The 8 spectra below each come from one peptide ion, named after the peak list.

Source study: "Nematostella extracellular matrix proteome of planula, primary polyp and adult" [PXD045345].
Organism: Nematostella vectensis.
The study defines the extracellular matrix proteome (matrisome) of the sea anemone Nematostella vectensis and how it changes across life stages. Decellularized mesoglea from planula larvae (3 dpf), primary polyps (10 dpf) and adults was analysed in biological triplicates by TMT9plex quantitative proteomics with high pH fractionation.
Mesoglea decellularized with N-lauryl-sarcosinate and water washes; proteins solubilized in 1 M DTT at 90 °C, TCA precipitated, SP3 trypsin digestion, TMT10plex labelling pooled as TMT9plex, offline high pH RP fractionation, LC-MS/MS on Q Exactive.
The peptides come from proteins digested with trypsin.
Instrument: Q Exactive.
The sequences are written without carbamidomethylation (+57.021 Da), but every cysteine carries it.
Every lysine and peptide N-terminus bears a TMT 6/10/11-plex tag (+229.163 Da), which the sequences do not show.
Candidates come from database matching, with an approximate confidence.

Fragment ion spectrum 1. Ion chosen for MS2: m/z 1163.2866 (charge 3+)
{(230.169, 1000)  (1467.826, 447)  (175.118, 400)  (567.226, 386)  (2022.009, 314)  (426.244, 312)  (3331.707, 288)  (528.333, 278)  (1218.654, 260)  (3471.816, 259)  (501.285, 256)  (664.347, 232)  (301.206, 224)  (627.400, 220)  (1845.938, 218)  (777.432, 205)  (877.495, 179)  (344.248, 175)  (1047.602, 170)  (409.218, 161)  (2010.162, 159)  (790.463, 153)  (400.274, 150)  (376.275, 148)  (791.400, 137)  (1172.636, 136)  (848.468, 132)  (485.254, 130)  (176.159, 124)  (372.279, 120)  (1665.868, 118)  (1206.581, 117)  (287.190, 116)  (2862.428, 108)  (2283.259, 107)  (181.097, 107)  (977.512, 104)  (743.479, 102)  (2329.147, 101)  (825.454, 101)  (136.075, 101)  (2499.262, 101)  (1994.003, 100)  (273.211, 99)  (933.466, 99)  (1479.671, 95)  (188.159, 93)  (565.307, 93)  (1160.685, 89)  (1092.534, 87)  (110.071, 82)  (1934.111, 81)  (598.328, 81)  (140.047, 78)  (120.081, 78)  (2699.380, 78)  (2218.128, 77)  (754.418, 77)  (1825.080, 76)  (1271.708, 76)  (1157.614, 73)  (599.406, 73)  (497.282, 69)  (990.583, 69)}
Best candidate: AAEYLAENNTGDNAKPVVSFIAGVTAPPGR [very strong]
PTMs: only the fixed ones
Molecular formula: C149[13C]8H249N39[15N]2O48
Source protein: Succinate--CoA ligase [ADP/GDP-forming] subunit alpha, mitochondrial (NEMVEDRAFT_v1g246109, A7SLY9)
Taxon: Nematostella vectensis
Peak annotations: intact tag (230.169); y15 (1467.826); y1 (175.118); y4 (426.244); b3 (501.285); b4 (664.347); b1 (301.206); b5 (777.432); a2 (344.248); y4-NH3 (409.218); y18 (2010.162); y12 (1172.636); b6 (848.468); y21 (2283.259); b7 (977.512); y9 (825.454); imm(Y) (136.075); a1 (273.211); y6 (598.328); imm(F) (120.081); y8 (754.418); y16 (1825.080); y13 (1271.708); precursor-NH3(3+) (1157.614); y5 (497.282)

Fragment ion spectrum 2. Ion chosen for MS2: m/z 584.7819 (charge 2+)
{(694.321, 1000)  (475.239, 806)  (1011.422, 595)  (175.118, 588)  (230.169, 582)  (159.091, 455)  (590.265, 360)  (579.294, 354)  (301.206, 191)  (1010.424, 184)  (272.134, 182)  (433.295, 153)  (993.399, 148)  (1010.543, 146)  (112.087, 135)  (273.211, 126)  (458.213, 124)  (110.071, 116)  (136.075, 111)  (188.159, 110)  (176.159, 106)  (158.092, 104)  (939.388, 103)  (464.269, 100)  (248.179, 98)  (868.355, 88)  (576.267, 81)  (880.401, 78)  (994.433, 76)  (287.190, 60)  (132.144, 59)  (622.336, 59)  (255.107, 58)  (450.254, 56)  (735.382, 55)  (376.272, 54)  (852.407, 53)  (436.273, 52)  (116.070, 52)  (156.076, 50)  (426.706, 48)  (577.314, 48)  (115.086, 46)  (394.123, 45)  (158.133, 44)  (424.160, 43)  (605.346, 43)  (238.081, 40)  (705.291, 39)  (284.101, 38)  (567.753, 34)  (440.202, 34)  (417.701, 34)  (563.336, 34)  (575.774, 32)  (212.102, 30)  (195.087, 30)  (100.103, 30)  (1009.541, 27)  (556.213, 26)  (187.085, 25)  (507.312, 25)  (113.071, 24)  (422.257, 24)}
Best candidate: AYDDWNR [very strong]
PTMs: only the fixed ones
Molecular formula: C49[13C]4H74N13[15N]O16
Source protein: Spastin (v1g144095, A7T395)
Taxon: Nematostella vectensis
Peak annotations: b4 (694.321); y3 (475.239); y1 (175.118); intact tag (230.169); imm(W) (159.091); y4 (590.265); b3 (579.294); b1 (301.206); y2-NH3 (272.134); imm(R-NH3) (112.087); a1 (273.211); y3-NH3 (458.213); imm(Y) (136.075); y1-NH3 (158.092); b2 (464.269); y6 (868.355); precursor-NH3(2+) (576.267); b5 (880.401); b6 (994.433); a5 (852.407); a2 (436.273); internal YDD (394.123); y5 (705.291); precursor-H2O(2+) (575.774)

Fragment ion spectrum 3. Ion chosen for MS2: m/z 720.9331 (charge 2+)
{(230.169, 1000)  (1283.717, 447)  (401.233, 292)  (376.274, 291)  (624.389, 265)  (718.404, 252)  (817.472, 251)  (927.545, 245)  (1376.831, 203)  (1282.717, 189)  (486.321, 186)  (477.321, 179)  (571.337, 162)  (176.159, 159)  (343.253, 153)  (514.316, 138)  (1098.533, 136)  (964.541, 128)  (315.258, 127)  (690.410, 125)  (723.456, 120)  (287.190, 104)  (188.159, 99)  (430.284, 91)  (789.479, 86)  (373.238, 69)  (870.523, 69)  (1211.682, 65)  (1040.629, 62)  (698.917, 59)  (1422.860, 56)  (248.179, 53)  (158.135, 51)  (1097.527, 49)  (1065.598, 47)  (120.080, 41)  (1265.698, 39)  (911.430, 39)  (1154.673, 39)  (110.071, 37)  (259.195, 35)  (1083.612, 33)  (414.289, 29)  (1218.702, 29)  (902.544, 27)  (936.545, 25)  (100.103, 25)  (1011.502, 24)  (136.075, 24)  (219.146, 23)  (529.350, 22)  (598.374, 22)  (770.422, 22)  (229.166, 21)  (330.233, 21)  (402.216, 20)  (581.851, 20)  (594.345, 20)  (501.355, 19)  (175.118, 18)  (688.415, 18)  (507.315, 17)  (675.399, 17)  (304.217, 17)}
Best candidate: GNIGFVFTK [very strong]
PTMs: only the fixed ones
Molecular formula: C63[13C]8H111N13[15N]2O16
Source protein: 60S acidic ribosomal protein P0 (NEMVEDRAFT_v1g237425, A7SQ36)
Taxon: Nematostella vectensis
Peak annotations: intact tag (230.169); b2 (401.233); y1 (376.274); y3 (624.389); b5 (718.404); b6 (817.472); y6 (927.545); a3 (486.321); y2 (477.321); b4 (571.337); b3 (514.316); b7 (964.541); a5 (690.410); y4 (723.456); b1 (287.190); a6 (789.479); a2 (373.238); y5 (870.523); y7 (1040.629); imm(F) (120.080); y8 (1154.673); a1 (259.195); a7 (936.545)

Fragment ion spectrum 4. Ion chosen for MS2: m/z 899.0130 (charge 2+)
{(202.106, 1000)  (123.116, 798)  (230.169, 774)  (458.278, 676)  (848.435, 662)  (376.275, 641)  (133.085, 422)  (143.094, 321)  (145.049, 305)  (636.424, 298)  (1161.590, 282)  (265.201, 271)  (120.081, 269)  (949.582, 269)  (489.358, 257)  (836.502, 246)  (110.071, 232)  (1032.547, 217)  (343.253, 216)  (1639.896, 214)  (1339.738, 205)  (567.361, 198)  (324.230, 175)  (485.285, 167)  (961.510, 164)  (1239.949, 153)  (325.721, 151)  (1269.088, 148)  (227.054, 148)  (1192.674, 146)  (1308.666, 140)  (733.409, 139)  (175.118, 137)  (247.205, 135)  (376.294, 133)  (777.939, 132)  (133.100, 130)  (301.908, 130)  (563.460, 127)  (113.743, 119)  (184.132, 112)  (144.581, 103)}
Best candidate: LDFQDIAEFIK [very strong]
PTMs: only the fixed ones
Molecular formula: C79[13C]8H135N15[15N]2O23
Source protein: Agmatine deiminase (NEMVEDRAFT_v1g201408, A7RSD4)
Taxon: Nematostella vectensis
Peak annotations: intact tag (230.169); b2 (458.278); b5 (848.435); y1 (376.275); y3 (636.424); b8 (1161.590); imm(F) (120.081); y6 (949.582); y2 (489.358); y5 (836.502); b7 (1032.547); b1 (343.253); y9 (1339.738); b6 (961.510); y8 (1192.674); b9 (1308.666); b4 (733.409)

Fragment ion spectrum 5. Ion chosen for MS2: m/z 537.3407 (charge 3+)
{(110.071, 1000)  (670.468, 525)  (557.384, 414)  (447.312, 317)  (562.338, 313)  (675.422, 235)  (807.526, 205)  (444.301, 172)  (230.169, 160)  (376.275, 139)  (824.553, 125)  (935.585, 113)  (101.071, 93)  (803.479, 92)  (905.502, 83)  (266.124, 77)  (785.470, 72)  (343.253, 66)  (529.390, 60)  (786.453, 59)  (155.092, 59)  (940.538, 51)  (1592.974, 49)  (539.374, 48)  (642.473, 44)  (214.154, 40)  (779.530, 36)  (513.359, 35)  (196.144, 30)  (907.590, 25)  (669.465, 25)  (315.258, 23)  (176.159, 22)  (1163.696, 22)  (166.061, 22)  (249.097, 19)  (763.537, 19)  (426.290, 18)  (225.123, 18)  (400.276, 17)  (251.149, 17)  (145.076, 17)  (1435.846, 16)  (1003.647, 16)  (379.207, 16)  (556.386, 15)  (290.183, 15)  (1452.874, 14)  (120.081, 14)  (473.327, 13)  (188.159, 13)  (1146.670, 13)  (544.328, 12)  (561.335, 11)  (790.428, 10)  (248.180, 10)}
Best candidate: ITIIHQIDAK [very strong]
PTMs: only the fixed ones
Molecular formula: C68[13C]8H130N16[15N]2O19
Source protein: START domain-containing protein (NEMVEDRAFT_v1g240754, A7RUB3)
Taxon: Nematostella vectensis
Peak annotations: imm(H) (110.071); b4 (670.468); b3 (557.384); y2 (447.312); y3 (562.338); y4 (675.422); b5 (807.526); b2 (444.301); intact tag (230.169); y1 (376.275); b6 (935.585); imm(Q) (101.071); y5 (803.479); internal HQ (266.124); y5-H2O (785.470); b1 (343.253); a3 (529.390); y5-NH3 (786.453); y6 (940.538); b3-H2O (539.374); a4 (642.473); a5 (779.530); a6 (907.590); a1 (315.258); b8 (1163.696); b2-H2O (426.290); internal IH (251.149); internal IHQ (379.207); b8-NH3 (1146.670); y3-H2O (544.328)

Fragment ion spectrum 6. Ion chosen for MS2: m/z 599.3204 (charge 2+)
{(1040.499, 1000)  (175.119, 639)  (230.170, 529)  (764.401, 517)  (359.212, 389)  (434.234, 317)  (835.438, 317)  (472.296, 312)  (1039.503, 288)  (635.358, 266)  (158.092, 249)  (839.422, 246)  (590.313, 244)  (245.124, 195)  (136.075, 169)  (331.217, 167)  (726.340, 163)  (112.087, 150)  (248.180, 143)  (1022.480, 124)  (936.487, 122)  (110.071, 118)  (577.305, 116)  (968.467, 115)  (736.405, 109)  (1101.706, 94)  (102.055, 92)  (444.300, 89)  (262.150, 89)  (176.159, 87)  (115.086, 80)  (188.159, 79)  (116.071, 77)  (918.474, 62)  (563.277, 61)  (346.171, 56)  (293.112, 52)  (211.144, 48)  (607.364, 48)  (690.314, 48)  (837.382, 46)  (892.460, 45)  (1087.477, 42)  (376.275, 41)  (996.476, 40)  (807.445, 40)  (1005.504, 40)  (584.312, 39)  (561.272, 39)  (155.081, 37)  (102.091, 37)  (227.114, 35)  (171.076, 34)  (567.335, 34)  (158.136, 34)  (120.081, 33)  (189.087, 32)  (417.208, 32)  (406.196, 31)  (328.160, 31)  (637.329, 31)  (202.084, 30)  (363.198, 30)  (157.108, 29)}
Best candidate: EIYEATSR [very strong]
PTMs: only the fixed ones
Molecular formula: C49[13C]4H85N12[15N]O18
Source protein: Dynamin N-terminal domain-containing protein (NEMVEDRAFT_v1g196900, A7RGQ2)
Taxon: Nematostella vectensis
Peak annotations: y1 (175.119); intact tag (230.170); b4 (764.401); b1 (359.212); y4 (434.234); b5 (835.438); b2 (472.296); b3 (635.358); y1-NH3 (158.092); y7 (839.422); precursor-H2O(2+) (590.313); y2-NH3 (245.124); imm(Y) (136.075); a1 (331.217); y6 (726.340); imm(R-NH3) (112.087); b6 (936.487); a4 (736.405); imm(E) (102.055); a2 (444.300); y2 (262.150); b6-H2O (918.474); y5 (563.277); y3-NH3 (346.171); internal YE (293.112); a3 (607.364); a5 (807.445); b7-H2O (1005.504); internal TS-H2O (171.076); internal TS (189.087); y4-NH3 (417.208); internal IYE (406.196); y3 (363.198); y1-H2O (157.108)

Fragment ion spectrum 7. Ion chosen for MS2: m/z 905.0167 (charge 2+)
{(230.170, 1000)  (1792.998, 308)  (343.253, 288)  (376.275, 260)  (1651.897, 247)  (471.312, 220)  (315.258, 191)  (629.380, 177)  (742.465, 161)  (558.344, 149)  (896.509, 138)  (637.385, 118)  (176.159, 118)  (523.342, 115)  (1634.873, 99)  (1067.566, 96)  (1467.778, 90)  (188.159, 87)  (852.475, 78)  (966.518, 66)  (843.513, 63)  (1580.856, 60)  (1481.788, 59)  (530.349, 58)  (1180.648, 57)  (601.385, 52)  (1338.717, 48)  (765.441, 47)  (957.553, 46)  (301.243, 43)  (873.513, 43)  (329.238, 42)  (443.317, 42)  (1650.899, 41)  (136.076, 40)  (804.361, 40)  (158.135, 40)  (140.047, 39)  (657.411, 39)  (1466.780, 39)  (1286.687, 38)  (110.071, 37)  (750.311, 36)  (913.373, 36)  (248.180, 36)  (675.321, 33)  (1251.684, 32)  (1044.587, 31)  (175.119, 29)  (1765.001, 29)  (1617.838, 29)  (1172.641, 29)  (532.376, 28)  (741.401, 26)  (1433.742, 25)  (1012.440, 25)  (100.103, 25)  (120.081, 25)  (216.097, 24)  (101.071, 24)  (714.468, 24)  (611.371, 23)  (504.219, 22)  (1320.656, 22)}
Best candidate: LQSALTNSQNFK [very strong]
PTMs: only the fixed ones
Molecular formula: C74[13C]8H135N19[15N]2O24
Peak annotations: intact tag (230.170); b1 (343.253); y1 (376.275); b2 (471.312); a1 (315.258); b4 (629.380); b5 (742.465); b3 (558.344); precursor-NH3(2+) (896.509); y3 (637.385); y2 (523.342); y7 (1067.566); y5 (852.475); y6 (966.518); b6 (843.513); a3 (530.349); y8 (1180.648); a4 (601.385); y10 (1338.717); y4 (765.441); b7 (957.553); a2 (443.317); y11 (1466.780); b10 (1286.687); y9 (1251.684); b8 (1044.587); b9 (1172.641); b11 (1433.742); imm(F) (120.081); internal QS (216.097); imm(Q) (101.071); a5 (714.468); b4-H2O (611.371)

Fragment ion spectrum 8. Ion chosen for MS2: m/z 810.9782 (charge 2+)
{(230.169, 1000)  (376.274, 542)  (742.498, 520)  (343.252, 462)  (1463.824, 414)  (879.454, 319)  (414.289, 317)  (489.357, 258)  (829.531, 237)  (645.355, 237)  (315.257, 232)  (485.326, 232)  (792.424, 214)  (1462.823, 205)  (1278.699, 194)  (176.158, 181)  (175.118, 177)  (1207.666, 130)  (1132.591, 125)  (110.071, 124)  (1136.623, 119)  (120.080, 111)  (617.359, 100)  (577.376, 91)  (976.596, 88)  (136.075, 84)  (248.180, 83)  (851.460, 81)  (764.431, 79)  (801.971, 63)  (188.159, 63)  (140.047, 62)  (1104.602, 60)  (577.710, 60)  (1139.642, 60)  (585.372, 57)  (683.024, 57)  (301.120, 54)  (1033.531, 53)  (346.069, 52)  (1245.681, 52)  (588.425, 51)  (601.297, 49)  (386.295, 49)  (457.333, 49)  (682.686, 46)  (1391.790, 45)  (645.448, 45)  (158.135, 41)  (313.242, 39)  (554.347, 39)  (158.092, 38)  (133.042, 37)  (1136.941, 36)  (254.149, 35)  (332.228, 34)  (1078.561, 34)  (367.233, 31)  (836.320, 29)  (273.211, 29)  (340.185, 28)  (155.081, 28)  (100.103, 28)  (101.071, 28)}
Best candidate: LAACFSPGVIK [very strong]
PTMs: only the fixed ones
Molecular formula: C69[13C]8H127N15[15N]2O18S
Source protein: DNA-directed RNA polymerases I and III subunit RPAC1 (NEMVEDRAFT_v1g122262, A7SL38)
Taxon: Nematostella vectensis
Peak annotations: intact tag (230.169); y1 (376.274); y5 (742.498); b1 (343.252); b6 (879.454); b2 (414.289); y2 (489.357); y6 (829.531); b4 (645.355); a1 (315.257); b3 (485.326); b5 (792.424); y10 (1278.699); y9 (1207.666); b9 (1132.591); y8 (1136.623); imm(F) (120.080); a4 (617.359); y7 (976.596); a6 (851.460); a5 (764.431); precursor-H2O(2+) (801.971); a9 (1104.602); b8 (1033.531); b10 (1245.681); y3 (588.425); a2 (386.295); a3 (457.333); y4 (645.448); imm(C(cam)) (133.042); internal PGV (254.149); internal PGVI (367.233); internal PG (155.081)